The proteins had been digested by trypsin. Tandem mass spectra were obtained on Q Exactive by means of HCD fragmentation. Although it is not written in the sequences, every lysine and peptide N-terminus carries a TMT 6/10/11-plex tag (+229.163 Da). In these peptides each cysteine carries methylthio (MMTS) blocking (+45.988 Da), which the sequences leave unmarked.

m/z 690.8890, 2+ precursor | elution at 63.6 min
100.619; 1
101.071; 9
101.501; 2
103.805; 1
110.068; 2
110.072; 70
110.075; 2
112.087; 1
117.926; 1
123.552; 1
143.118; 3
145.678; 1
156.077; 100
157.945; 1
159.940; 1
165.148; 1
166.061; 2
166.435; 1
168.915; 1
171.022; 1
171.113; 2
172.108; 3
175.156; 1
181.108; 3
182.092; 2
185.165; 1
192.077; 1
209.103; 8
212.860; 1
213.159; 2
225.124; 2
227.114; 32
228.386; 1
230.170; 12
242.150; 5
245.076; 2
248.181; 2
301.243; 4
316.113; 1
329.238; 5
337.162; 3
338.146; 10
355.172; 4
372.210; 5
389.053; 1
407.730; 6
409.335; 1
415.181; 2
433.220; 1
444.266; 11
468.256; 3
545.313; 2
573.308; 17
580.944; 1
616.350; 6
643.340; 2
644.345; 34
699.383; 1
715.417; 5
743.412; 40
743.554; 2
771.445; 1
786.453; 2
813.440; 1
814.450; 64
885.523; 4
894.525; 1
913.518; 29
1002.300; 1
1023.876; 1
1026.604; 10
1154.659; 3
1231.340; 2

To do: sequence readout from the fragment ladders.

Converting the precursor at m/z 690.8890 (2+) to neutral mass gives 1379.763 Da.

The y-ion series, read from the C-terminus, with a start of 19.018 (water plus a proton):
y1 156.077: +137.059 = H
y2 227.114: +71.037 = A
y3 355.172: +128.058 = Q
y4 468.256: +113.084 = L/I
How far from the last y ion to MH+? 912.51 = a gap (residues unknown)

b ladder, starting at 1.007 for a proton, read from the N-terminus:
b1 329.238: +328.231 = V with the terminal +229.16
b2 444.266: +115.028 = D
b3 573.308: +129.042 = E
b4 644.345: +71.037 = A
b5 743.412: +99.067 = V
b6 814.450: +71.038 = A
b7 913.518: +99.068 = V
b8 1026.604: +113.086 = L/I
b9 1154.659: +128.055 = Q
From the last b ion up to MH+ less water: 208.10 = tentatively A + H, order unknown

The matching sequence is VDEAVAVLQAH, which has a calculated mass of 1379.761 Da. The ladders do not distinguish L from I.

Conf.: 99%
Peak assignments:
- 156.077: y1
- 227.114: y2
- 355.172: y3
- 468.256: y4
- 329.238: b1
- 444.266: b2
- 573.308: b3
- 644.345: b4
- 743.412: b5
- 814.450: b6
- 913.518: b7
- 1026.604: b8
- 1154.659: b9
- 209.103: y2-H2O
- 337.162: y3-H2O
- 338.146: y3-NH3
- 301.243: a1
- 545.313: a3
- 616.350: a4
- 715.417: a5
- 786.453: a6
- 885.523: a7
- 143.118: internal AV-CO
- 171.113: internal AV
- 185.165: internal VL-CO
- 213.159: internal VL
- 242.150: internal LQ
- 245.076: internal DE
- 316.113: internal DEA
- 415.181: internal DEAV
- 101.071: imm(Q)
- 110.072: imm(H)
- 230.170: intact tag